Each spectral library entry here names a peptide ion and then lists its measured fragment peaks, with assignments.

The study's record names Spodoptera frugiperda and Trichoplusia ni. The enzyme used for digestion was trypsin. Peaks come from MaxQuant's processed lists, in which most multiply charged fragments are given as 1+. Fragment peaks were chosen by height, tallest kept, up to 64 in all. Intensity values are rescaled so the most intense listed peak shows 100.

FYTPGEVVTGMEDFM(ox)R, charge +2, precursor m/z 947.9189
110.072(10)
120.081(43) = F immonium
127.086(5)
129.102(9)
136.076(42) = Y immonium
147.113(7)
155.081(25)
171.113(8)
173.128(7)
175.119(25) = y1
181.097(7)
183.149(11)
199.108(8)
201.123(9)
211.144(6)
229.117(8)
238.118(12) = TPG-H2O internal
256.128(15) = TPG internal
265.118(13)
283.144(95) = a2
284.124(100) = PGE internal
288.202(9)
301.085(8)
301.184(9)
308.197(12)
311.139(54) = b2
329.079(8)
355.197(31)
366.180(5)
367.159(12)
383.192(72) = PGEV internal
385.170(15) = TPGE internal
405.224(25) = y3-CH4SO
412.185(14) = b3
454.267(12)
466.229(10)
469.222(18) = y3
482.260(14) = PGEVV internal
484.239(10)
491.198(5)
520.252(10) = y4-CH4SO
539.329(14)
565.300(7)
584.240(6)
608.376(27)
649.294(9) = y5-CH4SO
713.289(7) = y5
837.353(39) = y7-CH4SO
901.351(31) = y7
938.400(69) = y8-CH4SO
1002.398(52) = y8
1037.469(68) = y9-CH4SO
1101.468(37) = y9
1136.537(35) = y10-CH4SO
1177.597(7)
1200.536(17) = y10
1265.580(14) = y11-CH4SO
1306.642(9)
1322.602(22) = y12-CH4SO
1386.602(12) = y12
1419.654(79) = y13-CH4SO
1483.653(25) = y13
1502.687(6)
1520.705(8) = y14-CH4SO
Match confidence: very high